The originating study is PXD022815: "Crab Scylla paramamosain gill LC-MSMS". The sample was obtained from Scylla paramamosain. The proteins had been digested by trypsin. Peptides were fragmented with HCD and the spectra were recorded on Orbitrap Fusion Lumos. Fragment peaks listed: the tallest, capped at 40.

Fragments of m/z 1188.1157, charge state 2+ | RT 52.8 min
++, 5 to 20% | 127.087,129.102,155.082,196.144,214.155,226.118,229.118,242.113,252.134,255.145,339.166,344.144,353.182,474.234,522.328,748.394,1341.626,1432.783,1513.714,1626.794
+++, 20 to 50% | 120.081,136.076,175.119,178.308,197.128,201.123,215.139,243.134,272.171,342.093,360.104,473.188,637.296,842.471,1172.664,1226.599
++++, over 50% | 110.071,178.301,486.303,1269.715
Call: QIEAPPGSYYPPTLITGVGTASR
P(correct): 60%
Peak identities: {"y13": 1269.715, "y1": 175.119, "imm. Y": 136.076, "y12": 1172.664, "y5-NH3": 474.234, "a2": 214.155, "b3-H2O": 353.182, "int PPG": 252.134, "y14": 1432.783, "int PPTLI": 522.328, "int PPGS": 339.166, "int PGS": 242.113, "y8": 748.394}